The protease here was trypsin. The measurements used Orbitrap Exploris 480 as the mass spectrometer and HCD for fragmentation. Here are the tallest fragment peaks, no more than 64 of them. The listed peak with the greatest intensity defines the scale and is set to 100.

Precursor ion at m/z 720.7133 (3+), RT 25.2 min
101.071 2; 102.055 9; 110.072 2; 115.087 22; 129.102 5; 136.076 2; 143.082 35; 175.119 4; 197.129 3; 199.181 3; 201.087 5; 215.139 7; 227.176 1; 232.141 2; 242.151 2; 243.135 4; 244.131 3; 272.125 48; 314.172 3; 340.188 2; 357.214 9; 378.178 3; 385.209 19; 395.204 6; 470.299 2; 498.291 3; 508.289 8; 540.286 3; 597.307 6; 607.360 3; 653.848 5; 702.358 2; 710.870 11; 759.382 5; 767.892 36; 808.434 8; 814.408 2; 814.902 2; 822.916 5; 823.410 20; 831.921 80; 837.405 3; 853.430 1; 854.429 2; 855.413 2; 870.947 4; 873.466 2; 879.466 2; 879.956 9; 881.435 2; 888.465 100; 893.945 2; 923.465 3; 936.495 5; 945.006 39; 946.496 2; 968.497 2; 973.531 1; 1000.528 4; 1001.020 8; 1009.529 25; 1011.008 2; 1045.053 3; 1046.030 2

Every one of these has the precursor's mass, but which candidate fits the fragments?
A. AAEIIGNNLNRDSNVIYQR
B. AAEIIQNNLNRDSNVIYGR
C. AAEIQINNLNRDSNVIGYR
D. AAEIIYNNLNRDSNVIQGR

B fits best.

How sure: high, 99%
Fragment ions: 101.071 (immonium Q) | 102.055 (immonium E) | 115.087 (a2) | 136.076 (immonium Y) | 143.082 (b2) | 175.119 (y1) | 199.181 (int(II-CO)) | 201.087 (int(AE)) | 215.139 (int(EI-CO)) | 227.176 (int(II)) | 232.141 (y2) | 242.151 (int(IQ)) | 243.135 (int(EI)) | 244.131 (a3) | 272.125 (b3) | 314.172 (int(AEI)) | 357.214 (a4) | 378.178 (y3-NH3) | 385.209 (b4) | 395.204 (y3) | 470.299 (a5) | 498.291 (b5) | 508.289 (y4) | 540.286 (y9++) | 597.307 (y10++) | 607.360 (y5) | 653.848 (y11++) | 702.358 (y12-NH3++) | 710.870 (y12++) | 759.382 (y13-NH3++) | 767.892 (y13++) | 808.434 (y7) | 822.916 (y14-H2O++) | 823.410 (y14-NH3++) | 831.921 (y14++) | 837.405 (b8-NH3) | 879.466 (y15-H2O++) | 879.956 (y15-NH3++) | 888.465 (y15++) | 923.465 (y8) | 936.495 (y16-NH3++) | 945.006 (y16++) | 1000.528 (y17-H2O++) | 1001.020 (y17-NH3++) | 1009.529 (y17++) | 1045.053 (y18++)